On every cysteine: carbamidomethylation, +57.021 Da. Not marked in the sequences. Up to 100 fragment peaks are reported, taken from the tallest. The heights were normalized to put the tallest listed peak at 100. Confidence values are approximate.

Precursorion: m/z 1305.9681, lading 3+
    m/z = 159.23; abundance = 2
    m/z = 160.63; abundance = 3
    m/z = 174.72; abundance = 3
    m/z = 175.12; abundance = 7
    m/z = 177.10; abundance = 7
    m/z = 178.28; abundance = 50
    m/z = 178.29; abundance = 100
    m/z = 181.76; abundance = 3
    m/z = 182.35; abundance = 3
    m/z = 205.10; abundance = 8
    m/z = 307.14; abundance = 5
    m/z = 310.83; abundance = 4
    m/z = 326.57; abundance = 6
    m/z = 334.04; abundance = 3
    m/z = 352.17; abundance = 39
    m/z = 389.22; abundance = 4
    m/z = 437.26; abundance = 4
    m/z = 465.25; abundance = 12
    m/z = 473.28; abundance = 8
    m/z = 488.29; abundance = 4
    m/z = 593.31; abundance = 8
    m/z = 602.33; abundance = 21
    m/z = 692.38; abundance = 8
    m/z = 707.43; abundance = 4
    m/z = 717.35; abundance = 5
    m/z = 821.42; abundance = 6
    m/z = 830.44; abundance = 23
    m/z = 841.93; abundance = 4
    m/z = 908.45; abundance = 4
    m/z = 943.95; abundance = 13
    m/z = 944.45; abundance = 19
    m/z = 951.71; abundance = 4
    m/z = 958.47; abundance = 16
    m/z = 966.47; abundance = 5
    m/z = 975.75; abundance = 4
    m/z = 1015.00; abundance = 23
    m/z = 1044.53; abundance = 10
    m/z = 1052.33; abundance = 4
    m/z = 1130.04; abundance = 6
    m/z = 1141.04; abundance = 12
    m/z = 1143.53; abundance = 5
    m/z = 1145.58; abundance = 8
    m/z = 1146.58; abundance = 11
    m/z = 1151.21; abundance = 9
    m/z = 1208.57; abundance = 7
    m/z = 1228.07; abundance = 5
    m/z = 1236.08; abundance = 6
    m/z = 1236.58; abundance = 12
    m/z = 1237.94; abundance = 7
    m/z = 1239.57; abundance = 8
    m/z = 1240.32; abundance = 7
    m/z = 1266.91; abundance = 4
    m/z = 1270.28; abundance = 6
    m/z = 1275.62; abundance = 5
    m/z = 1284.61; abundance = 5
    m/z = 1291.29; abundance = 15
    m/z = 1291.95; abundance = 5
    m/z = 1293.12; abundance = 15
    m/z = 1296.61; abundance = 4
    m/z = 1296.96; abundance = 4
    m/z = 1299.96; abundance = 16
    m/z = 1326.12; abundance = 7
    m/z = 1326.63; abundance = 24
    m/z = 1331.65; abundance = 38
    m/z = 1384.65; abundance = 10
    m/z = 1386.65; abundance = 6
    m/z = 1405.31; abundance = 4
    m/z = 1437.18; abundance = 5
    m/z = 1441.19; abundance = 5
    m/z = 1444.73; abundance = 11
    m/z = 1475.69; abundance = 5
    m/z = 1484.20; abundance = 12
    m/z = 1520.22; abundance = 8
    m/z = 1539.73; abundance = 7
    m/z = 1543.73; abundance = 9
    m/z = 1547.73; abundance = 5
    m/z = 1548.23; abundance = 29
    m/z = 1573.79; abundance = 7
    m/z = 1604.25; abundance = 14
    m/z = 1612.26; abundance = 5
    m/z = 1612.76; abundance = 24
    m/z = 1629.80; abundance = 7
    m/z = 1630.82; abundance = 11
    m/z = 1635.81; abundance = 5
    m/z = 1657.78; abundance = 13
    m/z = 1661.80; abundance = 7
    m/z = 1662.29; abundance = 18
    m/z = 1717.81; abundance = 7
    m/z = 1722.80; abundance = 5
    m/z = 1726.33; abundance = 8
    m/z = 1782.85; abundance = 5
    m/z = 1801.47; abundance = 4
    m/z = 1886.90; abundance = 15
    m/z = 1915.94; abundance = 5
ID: GFFLQVEGASIDKQDHAANPCGQ(deam)IGETVDLDEAVQR [35%]; GFFLQVEGASIDKQDHAAN(deam)PCGQIGETVDLDEAVQR [30%]; something unlisted [35%]
The doubt is over which residue is modified.
What each peak is (best match): 175.12 y1; 177.10 a2; 205.10 b2; 352.17 b3; 389.22 int FLQ; 437.26 a4; 465.25 b4; 473.28 y4; 488.29 int FLQV; 593.31 b5; 602.33 y5; 692.38 b6; 717.35 y6; 821.42 b7; 830.44 y7; 944.45 y17^2; 1015.00 b19^2; 1044.53 y9; 1141.04 y21^2; 1143.53 b21^2; 1145.58 y10; 1146.58 y10 isotope; 1228.07 b23-NH3^2; 1236.58 b23^2; 1284.61 b24-NH3^2; 1293.12 b24^2; 1299.96 precursor-H2O^3; 1326.63 y24^2; 1331.65 y12; 1444.73 y13; 1475.69 y27-NH3^2; 1484.20 y27^2; 1539.73 y29-NH3^2; 1543.73 b29^2; 1548.23 y29^2; 1573.79 y14; 1604.25 y30-NH3^2; 1612.76 y30^2; 1630.82 y15; 1635.81 b15; 1657.78 b31^2; 1662.29 y31^2; 1717.81 y32-NH3^2; 1726.33 y32^2; 1782.85 y33^2

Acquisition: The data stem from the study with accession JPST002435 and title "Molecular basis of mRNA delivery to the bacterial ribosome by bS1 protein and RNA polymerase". Source species: Escherichia coli. The sample: fraction: peptide SEC fraction 5. The digestion used trypsin. Run on Orbitrap Fusion Lumos, fragmented with HCD.